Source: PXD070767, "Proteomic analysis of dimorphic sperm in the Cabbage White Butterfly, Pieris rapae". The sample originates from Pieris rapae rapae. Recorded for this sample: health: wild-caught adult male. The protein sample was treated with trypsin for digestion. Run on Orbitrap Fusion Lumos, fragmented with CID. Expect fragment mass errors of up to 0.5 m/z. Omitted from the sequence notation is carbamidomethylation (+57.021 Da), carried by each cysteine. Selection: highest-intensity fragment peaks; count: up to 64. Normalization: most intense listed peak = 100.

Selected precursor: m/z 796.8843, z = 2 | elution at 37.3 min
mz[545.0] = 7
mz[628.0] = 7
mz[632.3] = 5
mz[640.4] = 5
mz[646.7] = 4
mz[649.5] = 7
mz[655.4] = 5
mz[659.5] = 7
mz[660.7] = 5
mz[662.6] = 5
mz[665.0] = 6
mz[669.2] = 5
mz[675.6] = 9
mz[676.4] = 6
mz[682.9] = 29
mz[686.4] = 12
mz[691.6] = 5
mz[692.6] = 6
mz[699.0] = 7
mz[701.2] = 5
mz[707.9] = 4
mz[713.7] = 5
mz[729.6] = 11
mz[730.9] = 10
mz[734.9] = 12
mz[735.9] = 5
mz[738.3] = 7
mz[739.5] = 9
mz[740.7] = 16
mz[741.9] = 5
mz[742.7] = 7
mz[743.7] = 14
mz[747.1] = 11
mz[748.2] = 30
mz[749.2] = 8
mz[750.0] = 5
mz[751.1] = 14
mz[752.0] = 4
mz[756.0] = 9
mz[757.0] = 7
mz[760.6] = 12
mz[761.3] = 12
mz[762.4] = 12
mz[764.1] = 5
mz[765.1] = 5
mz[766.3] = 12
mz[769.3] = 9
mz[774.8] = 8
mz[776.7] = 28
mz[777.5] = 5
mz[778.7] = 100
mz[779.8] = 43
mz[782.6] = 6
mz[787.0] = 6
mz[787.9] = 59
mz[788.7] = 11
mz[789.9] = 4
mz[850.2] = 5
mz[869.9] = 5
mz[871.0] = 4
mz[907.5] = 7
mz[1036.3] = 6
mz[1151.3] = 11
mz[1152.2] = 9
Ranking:
1. EIAKDEQSFNNAAR (near certain)
Calculated mass: 1591.7590 Da
Precursor error: -3.1 ppm
Matched intensity: 13%
Backbone bonds with an ion: 2 of 13
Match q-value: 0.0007
Order not fixed by the main ion series: E1-K4, D5-E6, Q7-R14
Peak labels: {"686.4": "b6", "787.9": "prec-H2O++", "907.5": "y8", "1151.3": "y10", "1152.2": "y10 isotope"}